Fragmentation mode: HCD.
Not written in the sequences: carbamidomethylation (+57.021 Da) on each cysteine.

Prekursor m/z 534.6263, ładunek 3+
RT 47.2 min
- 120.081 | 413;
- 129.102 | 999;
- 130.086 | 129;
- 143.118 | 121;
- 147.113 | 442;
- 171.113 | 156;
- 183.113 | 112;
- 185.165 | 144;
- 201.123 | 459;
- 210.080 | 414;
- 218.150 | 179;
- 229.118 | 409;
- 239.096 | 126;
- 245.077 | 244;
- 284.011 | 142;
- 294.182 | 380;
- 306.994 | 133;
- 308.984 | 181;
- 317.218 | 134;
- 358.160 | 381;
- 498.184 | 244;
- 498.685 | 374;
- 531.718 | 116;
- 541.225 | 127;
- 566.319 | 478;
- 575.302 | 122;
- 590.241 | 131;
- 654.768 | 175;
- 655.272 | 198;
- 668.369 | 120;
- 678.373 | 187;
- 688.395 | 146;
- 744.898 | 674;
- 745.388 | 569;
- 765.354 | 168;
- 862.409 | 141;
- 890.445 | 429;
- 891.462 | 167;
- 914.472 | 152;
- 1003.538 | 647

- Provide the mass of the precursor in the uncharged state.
  By the relation M = (m/z − 1.00728) × 3, M is 1600.857 Da.

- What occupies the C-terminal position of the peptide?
  Lysine, K.

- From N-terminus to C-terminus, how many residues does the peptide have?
  A total of 14 residues.

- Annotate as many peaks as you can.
  - 147.113: y1
- 218.150: y2
- 317.218: y3
- 575.302: y5
- 688.395: y6
- 890.445: y8
- 1003.538: y9
- 566.319: y10^2
- 914.472: b8
- 129.102: y1-H2O
- 130.086: y1-NH3
- 201.123: y2-NH3
- 678.373: y12-H2O^2
- 358.160: int. DLE

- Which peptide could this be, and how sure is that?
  {"NNNKKLSDLEEVAK": 0.90}

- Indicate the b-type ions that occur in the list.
  b8.

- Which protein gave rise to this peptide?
  Cilia- and flagella-associated protein 45 (CFAP45, Q9UL16), residues 157 to 170.

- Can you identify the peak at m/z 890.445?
  m/z 890.445 is due to y8, that is, the last 8 residues (SDLEEVAK), charge 1+.